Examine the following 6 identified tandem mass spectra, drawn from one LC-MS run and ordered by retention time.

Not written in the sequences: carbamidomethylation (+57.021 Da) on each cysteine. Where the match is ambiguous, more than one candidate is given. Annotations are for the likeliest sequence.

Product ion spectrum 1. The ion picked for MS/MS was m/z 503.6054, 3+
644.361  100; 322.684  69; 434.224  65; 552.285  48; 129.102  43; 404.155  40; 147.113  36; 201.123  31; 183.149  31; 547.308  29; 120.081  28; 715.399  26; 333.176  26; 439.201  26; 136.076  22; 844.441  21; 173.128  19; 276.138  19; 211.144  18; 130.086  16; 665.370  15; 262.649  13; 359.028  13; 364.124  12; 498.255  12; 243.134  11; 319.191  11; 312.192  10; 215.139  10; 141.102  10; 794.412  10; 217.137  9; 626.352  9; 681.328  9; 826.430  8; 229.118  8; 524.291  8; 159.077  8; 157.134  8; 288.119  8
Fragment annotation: 129.102 (y1-H2O), 130.086 (y1-NH3), 136.076 (imm(Y)), 147.113 (y1), 159.077 (int. TG), 183.149 (int. PL-CO), 211.144 (int. PL), 215.139 (int. LT), 243.134 (int. IE), 276.138 (b2), 288.119 (int. TGE), 312.192 (int. PLT), 322.684 (y6++), 333.176 (y3), 434.224 (y4), 439.201 (b3), 498.255 (int. PLTGE), 524.291 (a4), 547.308 (y5), 552.285 (b4), 626.352 (y6-H2O), 644.361 (y6), 665.370 (b5), 715.399 (y7), 794.412 (b6), 826.430 (y8-H2O), 844.441 (y8)
Sequence: M(ox)KYIIEAPLTGEK 0.99
Mods: oxidation on M1; Elemental formula: C68H113N15O21S; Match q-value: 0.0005; Source protein: Hydro-lyase, Fe-S type, tartrate/fumarate subfamily, beta subunit (Cthe_3091, A3DK07); Observed mass: 1507.794 Da

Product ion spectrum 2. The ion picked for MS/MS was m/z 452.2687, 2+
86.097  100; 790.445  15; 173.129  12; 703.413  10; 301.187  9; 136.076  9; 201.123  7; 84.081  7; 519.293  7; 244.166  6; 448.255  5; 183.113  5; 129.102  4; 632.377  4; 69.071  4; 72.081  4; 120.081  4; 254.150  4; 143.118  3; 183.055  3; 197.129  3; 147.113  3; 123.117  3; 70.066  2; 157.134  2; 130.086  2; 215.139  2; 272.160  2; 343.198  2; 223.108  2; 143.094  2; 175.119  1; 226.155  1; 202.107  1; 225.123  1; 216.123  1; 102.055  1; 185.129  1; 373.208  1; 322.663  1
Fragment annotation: 70.066 (imm(P)), 84.081 (imm(K-NH3)), 86.097 (imm(L/I)), 120.081 (imm(F)), 129.102 (y1-H2O), 130.086 (y1-NH3), 147.113 (y1), 157.134 (int. AI-CO), 173.129 (a2), 183.113 (b2-H2O), 185.129 (int. AI), 201.123 (b2), 226.155 (y2-H2O), 244.166 (y2), 254.150 (b3-H2O), 272.160 (b3), 301.187 (y3), 343.198 (int. SAIA), 448.255 (y4), 519.293 (y5), 632.377 (y6), 703.413 (y7), 790.445 (y8)
Sequence: ISAIAFGPK 0.99
Mods: none; Elemental formula: C43H70N10O11; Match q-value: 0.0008; Source protein: LUD domain-containing protein (Cthe_0762, A3DDG8); Observed mass: 902.523 Da

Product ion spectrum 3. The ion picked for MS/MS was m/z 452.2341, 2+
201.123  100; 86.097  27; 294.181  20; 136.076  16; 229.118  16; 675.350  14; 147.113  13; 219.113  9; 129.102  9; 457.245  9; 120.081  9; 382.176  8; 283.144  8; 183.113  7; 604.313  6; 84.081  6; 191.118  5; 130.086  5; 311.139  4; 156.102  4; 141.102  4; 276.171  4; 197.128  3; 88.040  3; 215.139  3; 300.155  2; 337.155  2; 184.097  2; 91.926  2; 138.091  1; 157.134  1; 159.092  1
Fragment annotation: 84.081 (imm(K-NH3)), 86.097 (imm(L/I)), 88.040 (a1), 120.081 (imm(F)), 129.102 (y1-H2O), 130.086 (y1-NH3), 136.076 (imm(Y)), 147.113 (y1), 191.118 (int. AF-CO), 201.123 (a2), 219.113 (int. AF), 229.118 (b2), 276.171 (y2-H2O), 283.144 (int. FY-CO), 294.181 (y2), 300.155 (b3), 311.139 (int. FY), 382.176 (int. AFY), 457.245 (y3), 604.313 (y4), 675.350 (y5)
Sequence: DLAFYFK 0.99
Mods: none; Elemental formula: C46H62N8O11; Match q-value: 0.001; Source protein: Metal dependent phosphohydrolase (Cthe_0145, A3DBQ7); Observed mass: 902.454 Da

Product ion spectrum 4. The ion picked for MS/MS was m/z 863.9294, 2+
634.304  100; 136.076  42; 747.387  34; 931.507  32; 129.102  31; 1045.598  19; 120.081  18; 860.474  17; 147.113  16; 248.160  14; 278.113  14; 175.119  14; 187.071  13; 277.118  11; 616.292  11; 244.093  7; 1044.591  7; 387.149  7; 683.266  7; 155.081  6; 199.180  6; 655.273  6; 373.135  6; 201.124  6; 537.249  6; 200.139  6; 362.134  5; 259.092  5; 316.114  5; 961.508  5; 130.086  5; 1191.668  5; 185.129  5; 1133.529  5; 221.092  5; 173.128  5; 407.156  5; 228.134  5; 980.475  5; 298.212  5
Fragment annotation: 120.081 (imm(F)), 129.102 (y1-H2O), 130.086 (y1-NH3), 136.076 (imm(Y)), 147.113 (y1), 185.129 (int. IA), 187.071 (int. GE), 221.092 (b2), 244.093 (int. GGE), 248.160 (y2), 259.092 (int. EE), 277.118 (int. EF), 278.113 (b3), 298.212 (int. IAI), 316.114 (int. GEE), 373.135 (int. GGEE), 387.149 (int. PSSD), 407.156 (b4), 537.249 (y5), 616.292 (y6-H2O), 634.304 (y6), 655.273 (a6), 683.266 (b6), 747.387 (y7), 860.474 (y8), 931.507 (y9), 980.475 (b9), 1044.591 (y10), 1191.668 (y11)
Sequence: YGGEEFIAILPSSDTK 0.99
Mods: none; Elemental formula: C78H119N17O27; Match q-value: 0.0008; Source protein: Diguanylate cyclase with GAF sensor (Cthe_2189, A3DHG2); Observed mass: 1725.844 Da

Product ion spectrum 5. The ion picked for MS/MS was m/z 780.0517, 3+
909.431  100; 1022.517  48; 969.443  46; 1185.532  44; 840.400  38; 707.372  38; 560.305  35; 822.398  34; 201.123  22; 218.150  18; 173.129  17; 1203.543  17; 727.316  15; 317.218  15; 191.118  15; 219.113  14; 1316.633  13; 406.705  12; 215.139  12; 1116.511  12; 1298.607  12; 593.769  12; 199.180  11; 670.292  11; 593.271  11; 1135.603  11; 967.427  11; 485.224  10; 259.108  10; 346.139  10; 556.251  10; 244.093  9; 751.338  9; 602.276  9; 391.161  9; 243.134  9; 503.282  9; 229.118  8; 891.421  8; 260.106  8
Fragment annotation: 191.118 (a2), 201.123 (y2-NH3), 215.139 (int. IE-CO), 218.150 (y2), 219.113 (b2), 229.118 (int. EV), 243.134 (int. IE), 244.093 (int. GGE), 317.218 (y3), 391.161 (int. FGGE), 485.224 (b9++), 503.282 (y5), 556.251 (b5), 560.305 (y6), 593.271 (b11-H2O++), 593.769 (b11-H2O++ 13C), 602.276 (b11++), 670.292 (b6), 707.372 (y7), 727.316 (b7), 822.398 (y8), 840.400 (b8), 891.421 (y9-H2O), 909.431 (y9), 969.443 (b9), 1022.517 (y10), 1116.511 (b10), 1135.603 (y11), 1185.532 (b11-H2O), 1203.543 (b11), 1298.607 (b12-H2O), 1316.633 (b12)
Sequence: AFAEHNGIEFSLLSDFGGEVAK 0.99
Mods: none; Elemental formula: C106H156N26O34; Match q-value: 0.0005; Source protein: Bacterioferritin comigratory protein, AhpC/TSA family (COPRO5265_1101, B5Y9G5); Observed mass: 2337.133 Da

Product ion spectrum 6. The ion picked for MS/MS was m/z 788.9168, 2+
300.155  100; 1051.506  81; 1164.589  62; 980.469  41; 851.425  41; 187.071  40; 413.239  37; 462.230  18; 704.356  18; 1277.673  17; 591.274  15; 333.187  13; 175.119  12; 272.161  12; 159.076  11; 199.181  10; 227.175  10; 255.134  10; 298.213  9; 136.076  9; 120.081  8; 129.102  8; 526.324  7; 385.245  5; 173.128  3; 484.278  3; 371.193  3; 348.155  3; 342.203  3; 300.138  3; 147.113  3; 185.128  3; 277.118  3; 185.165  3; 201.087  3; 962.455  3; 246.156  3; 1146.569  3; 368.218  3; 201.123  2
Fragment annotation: 120.081 (imm(F)), 159.076 (a2), 175.119 (y1), 185.128 (int. AL), 187.071 (b2), 199.181 (int. LL-CO), 201.087 (int. AE), 227.175 (int. LL), 246.156 (y2), 272.161 (a3), 277.118 (int. EF), 298.213 (int. ALL), 300.155 (b3), 333.187 (y3), 348.155 (int. AEF), 385.245 (a4), 413.239 (b4), 462.230 (y4), 526.324 (b5), 591.274 (y5), 704.356 (y6), 851.425 (y7), 962.455 (y8-H2O), 980.469 (y8), 1051.506 (y9), 1146.569 (y10-H2O), 1164.589 (y10), 1277.673 (y11)
Sequence: DALLLAEFIEESAR 0.99
Mods: none; Elemental formula: C70H113N17O24; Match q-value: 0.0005; Source protein: Class II aldolase/adducin family protein (HA285_07030, A0A7J4MX77); Observed mass: 1575.819 Da

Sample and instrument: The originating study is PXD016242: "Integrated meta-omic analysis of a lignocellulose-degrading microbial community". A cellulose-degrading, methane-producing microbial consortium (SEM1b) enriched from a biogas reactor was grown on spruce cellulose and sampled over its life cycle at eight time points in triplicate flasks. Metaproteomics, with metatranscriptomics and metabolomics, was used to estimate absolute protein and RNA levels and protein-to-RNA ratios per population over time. Experimental condition: organism: SEM1b microbial consortium (Ruminiclostridium thermocellum, Coprothermobacter proteolyticus, Methanothermobacter thermautotrophicus and others); material: cells from culture; medium: spruce cellulose medium; time: 13 h. Cleaved with trypsin. Acquired on Q Exactive with HCD.